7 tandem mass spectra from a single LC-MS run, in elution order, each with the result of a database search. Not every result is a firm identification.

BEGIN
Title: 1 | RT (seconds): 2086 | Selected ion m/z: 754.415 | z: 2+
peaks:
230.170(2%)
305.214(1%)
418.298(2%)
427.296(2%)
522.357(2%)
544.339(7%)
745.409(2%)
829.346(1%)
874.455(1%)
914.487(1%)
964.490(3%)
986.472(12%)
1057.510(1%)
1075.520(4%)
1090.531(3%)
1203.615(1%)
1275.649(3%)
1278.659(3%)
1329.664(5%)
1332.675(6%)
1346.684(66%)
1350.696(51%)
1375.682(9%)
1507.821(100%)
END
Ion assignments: none made
Candidate: no peptide assigned

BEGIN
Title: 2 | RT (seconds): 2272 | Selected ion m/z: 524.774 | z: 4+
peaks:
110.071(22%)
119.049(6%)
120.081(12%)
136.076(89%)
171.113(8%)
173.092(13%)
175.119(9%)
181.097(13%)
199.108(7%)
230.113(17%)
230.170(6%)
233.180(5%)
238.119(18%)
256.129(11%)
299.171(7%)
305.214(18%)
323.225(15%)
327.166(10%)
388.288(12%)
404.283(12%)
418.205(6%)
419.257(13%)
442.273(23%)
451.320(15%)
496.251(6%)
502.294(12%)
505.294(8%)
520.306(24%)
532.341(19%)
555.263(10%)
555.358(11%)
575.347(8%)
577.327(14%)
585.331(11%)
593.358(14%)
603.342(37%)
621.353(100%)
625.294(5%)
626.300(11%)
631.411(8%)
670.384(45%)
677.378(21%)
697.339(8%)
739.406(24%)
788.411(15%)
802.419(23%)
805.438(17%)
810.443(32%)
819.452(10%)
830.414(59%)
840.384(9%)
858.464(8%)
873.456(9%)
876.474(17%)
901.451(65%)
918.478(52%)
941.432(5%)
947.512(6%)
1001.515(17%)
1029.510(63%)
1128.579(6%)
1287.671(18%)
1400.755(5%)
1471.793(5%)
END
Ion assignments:
- 451.320: y1 +K(+304.21)
- 677.378: y3 +N(-17.03)E
- 805.438: y4 +Q
- 442.273: b1 +(+304.21)-H
- 555.358: b2 +I
- 670.384: b3 +D
- 830.414: b4 +C(+57.02)
- 901.451: b5 +A
- 1029.510: b6 +Q
- 1128.579: b7 +V
- 788.411: y4-NH3
- 802.419: a4
- 873.456: a5
- 1001.515: a6
- 299.171: int AQV
- 110.071: imm. H
- 136.076: imm. Y
- 305.214: tag ion
Candidate: (+304.21)-HIDC(+57.02)AQVYQN(-17.03)EK(+304.21) (65%) or (+304.21)-HIDC(+57.02)AQVYQ(-17.03)NEK(+304.21) (5%) or other (30%)
Too few site-determining ions to place the modification firmly.

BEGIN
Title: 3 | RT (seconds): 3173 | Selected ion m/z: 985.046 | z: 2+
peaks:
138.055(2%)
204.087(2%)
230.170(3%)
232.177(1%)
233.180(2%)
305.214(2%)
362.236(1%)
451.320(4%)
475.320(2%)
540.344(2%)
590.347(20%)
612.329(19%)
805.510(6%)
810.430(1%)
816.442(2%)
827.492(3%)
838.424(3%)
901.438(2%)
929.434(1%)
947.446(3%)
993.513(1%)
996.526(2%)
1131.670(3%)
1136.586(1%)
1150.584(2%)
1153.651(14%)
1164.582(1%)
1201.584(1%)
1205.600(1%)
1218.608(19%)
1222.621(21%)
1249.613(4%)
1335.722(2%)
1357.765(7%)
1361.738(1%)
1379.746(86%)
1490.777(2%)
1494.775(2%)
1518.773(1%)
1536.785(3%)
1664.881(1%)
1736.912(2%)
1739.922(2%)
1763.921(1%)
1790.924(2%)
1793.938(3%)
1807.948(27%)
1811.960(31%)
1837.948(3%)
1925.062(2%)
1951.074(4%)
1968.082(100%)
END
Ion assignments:
- 451.320: y1 +K(+304.21)
- 805.510: y5
- 1131.670: y8 +PTQ
- 1379.746: y10 +PE(+21.98)
- 1494.775: y11 +D
- 362.236: b1 +(+304.21)-G
- 475.320: b2 +L
- 590.347: b3 +D
- 838.424: b5 +PE(+21.98)
- 1164.582: b8 +PTQ
- 1518.773: b12
- 1361.738: y10-H2O
- 810.430: a5
- 1136.586: a8
- 1490.777: a12
- 305.214: tag ion
Candidate: (+304.21)-GLDPEPTQPGTVK(+304.21) and a sodium ion in place of a proton (+21.982 Da), position not fixed by the fragments (90%)

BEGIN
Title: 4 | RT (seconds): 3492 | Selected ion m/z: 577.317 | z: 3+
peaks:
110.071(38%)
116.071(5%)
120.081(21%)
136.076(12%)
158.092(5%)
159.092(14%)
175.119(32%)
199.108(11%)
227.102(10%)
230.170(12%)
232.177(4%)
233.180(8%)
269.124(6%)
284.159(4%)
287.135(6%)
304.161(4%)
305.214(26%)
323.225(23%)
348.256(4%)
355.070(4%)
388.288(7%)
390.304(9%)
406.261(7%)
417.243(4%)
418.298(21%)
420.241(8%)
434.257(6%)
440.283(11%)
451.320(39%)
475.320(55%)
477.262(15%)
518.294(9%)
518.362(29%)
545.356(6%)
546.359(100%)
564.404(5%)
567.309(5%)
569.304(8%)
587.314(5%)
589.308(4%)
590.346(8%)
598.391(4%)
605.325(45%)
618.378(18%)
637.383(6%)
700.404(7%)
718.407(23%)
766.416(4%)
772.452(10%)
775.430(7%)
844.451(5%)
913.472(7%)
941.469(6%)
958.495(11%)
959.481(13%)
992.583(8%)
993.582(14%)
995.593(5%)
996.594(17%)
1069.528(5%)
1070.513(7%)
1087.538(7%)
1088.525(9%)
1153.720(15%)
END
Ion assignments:
- 175.119: y1 +R
- 304.161: y2 +E
- 417.243: y3 +L
- 518.294: y4 +T
- 605.325: y5 +S
- 718.407: y6 +I
- 775.430: y7 +G
- 844.451: y8 +S(-18.01)
- 958.495: y9 +N
- 1087.538: y10 +E
- 418.298: b1 +(+304.21)-L
- 475.320: b2 +G
- 546.359: b3 +A
- 772.452: b5 +PE
- 158.092: y1-NH3
- 287.135: y2-NH3
- 587.314: y5-H2O
- 700.404: y6-H2O
- 941.469: y9-NH3
- 1069.528: y10-H2O
- 1070.513: y10-NH3
- 390.304: a1
- 518.362: a3
- 199.108: int PE-CO
- 227.102: int PE
- 305.214: tag ion
Candidate: (+304.21)-LGAPENS(-18.01)GISTLER (90%)
PTMs: a TMTpro tag on the N-terminus and dehydration on S7 | Explained intensity: 53%

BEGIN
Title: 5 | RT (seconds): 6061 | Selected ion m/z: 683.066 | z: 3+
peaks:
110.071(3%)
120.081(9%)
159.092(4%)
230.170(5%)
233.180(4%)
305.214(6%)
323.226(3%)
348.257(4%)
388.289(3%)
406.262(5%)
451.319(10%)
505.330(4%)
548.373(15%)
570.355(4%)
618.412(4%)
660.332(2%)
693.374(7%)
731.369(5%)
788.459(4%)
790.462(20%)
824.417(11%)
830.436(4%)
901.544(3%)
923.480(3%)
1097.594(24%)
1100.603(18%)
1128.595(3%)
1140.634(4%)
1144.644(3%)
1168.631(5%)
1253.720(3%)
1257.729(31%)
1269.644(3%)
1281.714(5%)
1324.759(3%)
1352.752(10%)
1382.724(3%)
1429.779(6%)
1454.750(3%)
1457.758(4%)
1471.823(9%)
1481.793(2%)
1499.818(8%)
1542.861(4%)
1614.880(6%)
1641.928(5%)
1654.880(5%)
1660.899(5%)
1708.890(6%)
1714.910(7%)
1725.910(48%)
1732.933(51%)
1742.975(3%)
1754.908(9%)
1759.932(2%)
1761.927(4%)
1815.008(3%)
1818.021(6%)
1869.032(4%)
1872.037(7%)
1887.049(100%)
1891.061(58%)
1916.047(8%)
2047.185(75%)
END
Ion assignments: none made
Candidate: unassigned

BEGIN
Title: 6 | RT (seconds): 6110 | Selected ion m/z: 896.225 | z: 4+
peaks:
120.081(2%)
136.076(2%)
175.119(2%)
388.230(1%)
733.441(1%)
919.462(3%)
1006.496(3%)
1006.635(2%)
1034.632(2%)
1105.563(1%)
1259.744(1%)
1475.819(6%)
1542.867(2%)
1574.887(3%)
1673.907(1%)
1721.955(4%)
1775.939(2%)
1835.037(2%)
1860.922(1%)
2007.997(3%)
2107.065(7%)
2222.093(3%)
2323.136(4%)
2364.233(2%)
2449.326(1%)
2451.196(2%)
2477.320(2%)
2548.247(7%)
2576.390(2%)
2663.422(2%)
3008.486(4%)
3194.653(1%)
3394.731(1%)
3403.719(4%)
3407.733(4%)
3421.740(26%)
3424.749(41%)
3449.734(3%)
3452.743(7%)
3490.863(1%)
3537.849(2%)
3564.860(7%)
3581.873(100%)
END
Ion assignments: none made
Candidate: unassigned

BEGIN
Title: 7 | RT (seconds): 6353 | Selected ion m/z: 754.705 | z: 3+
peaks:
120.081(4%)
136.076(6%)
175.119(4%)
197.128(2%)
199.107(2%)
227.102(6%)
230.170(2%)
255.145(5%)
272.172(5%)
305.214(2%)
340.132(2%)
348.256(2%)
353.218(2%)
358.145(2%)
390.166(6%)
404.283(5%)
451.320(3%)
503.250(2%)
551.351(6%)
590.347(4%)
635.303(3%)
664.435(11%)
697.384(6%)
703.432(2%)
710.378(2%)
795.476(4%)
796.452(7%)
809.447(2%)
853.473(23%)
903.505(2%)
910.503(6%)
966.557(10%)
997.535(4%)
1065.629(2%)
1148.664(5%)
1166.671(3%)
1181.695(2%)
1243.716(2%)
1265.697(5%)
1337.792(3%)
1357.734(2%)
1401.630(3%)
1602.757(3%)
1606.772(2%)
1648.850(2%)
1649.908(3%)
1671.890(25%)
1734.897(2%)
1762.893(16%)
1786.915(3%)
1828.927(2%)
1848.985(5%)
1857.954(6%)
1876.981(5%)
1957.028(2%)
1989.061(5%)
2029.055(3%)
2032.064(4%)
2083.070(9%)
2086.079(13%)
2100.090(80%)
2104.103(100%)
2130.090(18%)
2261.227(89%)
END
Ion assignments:
- 635.303: y5
- 404.283: b1 +(+304.21)-V
- 551.351: b2 +F
- 664.435: b3 +I
- 795.476: b4 +M
- 910.503: b5 +D
- 997.535: b6 +S
- 1401.630: b9 +C(+57.02)DE
- 120.081: imm. F
- 136.076: imm. Y
- 305.214: tag ion
Candidate: (+304.21)-VFIMDSC(+57.02)DELIPEYLN (90%)
PTMs: a TMTpro tag on the N-terminus and carbamidomethylation on C7 | Explained intensity: 9%

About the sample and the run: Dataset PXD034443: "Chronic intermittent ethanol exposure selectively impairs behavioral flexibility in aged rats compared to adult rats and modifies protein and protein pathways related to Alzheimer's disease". The sample was obtained from Rattus norvegicus. Recorded for this sample: material: hippocampus; time: aged (70 weeks old at start); tmt mix: ethanol gavage and water gavage rats; fraction: 21. Enzyme used for proteolysis: trypsin. Source instrument: Q Exactive HF.